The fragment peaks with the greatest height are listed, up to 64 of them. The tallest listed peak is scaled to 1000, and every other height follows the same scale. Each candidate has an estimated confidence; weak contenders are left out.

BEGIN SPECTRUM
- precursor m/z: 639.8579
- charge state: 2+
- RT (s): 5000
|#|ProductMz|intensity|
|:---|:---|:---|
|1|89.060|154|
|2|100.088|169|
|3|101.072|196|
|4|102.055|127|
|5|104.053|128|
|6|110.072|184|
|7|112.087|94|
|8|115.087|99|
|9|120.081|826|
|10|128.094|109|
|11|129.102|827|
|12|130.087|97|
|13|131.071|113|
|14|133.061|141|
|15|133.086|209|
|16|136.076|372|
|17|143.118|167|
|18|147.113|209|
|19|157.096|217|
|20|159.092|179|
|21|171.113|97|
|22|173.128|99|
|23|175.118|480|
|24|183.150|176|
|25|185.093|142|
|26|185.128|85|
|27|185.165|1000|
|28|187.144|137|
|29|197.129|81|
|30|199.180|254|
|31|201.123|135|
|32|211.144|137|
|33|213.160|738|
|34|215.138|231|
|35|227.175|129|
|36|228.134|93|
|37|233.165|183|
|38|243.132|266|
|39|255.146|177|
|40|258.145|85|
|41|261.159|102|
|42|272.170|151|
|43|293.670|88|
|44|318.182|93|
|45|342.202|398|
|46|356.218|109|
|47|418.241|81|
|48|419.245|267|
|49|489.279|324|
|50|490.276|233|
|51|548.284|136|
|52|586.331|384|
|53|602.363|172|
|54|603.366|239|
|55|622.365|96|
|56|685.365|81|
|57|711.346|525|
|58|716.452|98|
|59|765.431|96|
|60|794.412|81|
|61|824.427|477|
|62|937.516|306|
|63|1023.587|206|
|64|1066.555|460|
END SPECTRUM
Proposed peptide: VLEILYEFPR
Conf.: near certain
Close rivals: none in contention
Mods: none
Elemental formula: C62H95N13O16
Calculated monoisotopic mass: 1277.7020 Da
Precursor error: -0.6 ppm
Explained intensity: 52%
Bonds covered: 8 of 9
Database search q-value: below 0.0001
Taxon: Homo sapiens
Neutral mass: 1277.701 Da
Residues whose order the peaks leave open: V1-L2
Ion assignments: 102.055 = imm. E; 112.087 = imm. R-NH3; 120.081 = imm. F; 136.076 = imm. Y; 175.118 = y1; 185.165 = a2; 199.180 = int. IL-CO; 213.160 = b2; 215.138 = int. LE-CO; 227.175 = int. IL; 243.132 = int. LE; 255.146 = y2-NH3; 272.170 = y2; 342.202 = b3; 356.218 = int. LEI; 419.245 = y3; 548.284 = y4; 711.346 = y5; 824.427 = y6; 937.516 = y7; 1066.555 = y8

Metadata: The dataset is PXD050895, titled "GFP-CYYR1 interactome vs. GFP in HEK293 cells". The sample comes from Homo sapiens. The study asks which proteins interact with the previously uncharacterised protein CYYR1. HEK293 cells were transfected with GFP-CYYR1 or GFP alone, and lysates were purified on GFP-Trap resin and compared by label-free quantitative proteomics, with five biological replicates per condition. Experimental condition: strain: HEK293; material: cell lysate; extract: GFP-Trap affinity pull-down. The digesting enzyme was trypsin. Run on Q Exactive HF-X, fragmented with HCD.